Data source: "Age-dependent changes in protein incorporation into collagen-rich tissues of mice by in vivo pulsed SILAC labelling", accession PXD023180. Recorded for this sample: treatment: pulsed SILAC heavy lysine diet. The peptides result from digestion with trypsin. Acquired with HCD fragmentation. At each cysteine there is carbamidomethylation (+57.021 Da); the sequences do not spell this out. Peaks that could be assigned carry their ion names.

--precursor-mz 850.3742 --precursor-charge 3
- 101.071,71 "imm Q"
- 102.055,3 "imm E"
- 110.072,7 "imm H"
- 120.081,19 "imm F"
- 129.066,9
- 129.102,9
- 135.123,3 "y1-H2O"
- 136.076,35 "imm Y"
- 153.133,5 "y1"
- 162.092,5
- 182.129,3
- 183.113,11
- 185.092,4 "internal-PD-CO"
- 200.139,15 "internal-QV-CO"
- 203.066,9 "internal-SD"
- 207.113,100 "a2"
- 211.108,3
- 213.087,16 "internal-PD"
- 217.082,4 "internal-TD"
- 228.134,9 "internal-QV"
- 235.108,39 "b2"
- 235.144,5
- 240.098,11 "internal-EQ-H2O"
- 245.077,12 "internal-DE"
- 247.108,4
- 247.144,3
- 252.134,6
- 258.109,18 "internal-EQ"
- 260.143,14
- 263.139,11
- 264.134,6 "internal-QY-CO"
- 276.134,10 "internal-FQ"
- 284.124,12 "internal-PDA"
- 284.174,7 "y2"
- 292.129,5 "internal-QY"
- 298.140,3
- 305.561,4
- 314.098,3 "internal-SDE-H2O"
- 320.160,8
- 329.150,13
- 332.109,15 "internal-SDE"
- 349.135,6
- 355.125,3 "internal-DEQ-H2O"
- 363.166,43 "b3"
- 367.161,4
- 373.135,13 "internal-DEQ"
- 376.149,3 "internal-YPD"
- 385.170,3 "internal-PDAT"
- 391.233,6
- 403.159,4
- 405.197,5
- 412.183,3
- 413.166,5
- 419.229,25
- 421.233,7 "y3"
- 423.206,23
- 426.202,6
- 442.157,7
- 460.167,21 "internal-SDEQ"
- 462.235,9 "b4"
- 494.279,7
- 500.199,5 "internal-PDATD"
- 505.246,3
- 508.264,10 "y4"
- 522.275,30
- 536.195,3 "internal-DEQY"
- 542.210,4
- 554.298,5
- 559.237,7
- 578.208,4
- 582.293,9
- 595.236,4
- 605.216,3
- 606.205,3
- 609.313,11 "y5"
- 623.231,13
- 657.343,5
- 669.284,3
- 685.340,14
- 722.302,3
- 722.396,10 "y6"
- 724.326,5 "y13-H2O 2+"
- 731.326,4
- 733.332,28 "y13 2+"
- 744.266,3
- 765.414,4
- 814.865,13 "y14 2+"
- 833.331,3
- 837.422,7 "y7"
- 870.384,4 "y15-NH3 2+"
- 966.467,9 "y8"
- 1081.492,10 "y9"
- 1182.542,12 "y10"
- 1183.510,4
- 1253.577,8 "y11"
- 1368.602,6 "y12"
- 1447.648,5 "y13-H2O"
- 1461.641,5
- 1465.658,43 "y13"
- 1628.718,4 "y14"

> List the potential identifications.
{"SFQVSDEQYPDATDEDLTSHMK(+6.02)": "firm, 99%"}

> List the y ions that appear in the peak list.
y1, y2, y3, y4, y5, y6, y7, y8, y9, y10, y11, y12, y13 and y14.

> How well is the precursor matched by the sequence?
With a calculated m/z of 850.3742, the error comes to 0.0 ppm.

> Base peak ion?
m/z: 207.113 | Ion: a2 | Description: the first 2 residues (SF), charge 1+, minus CO

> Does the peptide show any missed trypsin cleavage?
Missed cleavages: none.